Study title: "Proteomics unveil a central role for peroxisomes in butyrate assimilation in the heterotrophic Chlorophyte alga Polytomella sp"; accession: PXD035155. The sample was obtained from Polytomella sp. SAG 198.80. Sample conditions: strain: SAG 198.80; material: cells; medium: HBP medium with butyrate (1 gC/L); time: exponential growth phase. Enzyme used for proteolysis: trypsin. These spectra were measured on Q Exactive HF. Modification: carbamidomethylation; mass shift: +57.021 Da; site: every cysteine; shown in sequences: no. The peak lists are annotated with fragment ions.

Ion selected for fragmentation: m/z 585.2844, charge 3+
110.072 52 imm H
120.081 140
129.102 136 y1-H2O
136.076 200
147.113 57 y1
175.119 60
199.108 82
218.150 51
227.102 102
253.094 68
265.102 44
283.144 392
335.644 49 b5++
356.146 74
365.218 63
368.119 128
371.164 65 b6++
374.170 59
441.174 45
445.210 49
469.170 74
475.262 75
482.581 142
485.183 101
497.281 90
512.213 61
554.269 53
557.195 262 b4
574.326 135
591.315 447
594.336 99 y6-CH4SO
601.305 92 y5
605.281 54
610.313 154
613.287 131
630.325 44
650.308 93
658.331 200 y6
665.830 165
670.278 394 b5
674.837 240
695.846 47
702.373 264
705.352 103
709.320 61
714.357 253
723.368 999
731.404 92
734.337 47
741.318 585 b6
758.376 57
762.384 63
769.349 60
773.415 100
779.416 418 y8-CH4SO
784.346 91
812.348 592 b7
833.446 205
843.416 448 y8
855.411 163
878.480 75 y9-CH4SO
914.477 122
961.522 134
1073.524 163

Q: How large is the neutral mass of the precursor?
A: A neutral mass of 1752.831 Da follows from (m/z − 1.00728) × 3.

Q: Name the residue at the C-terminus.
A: The residue is lysine (K).

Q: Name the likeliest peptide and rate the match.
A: HCCVLAAVGQGM[Oxidation]VAHK (firm)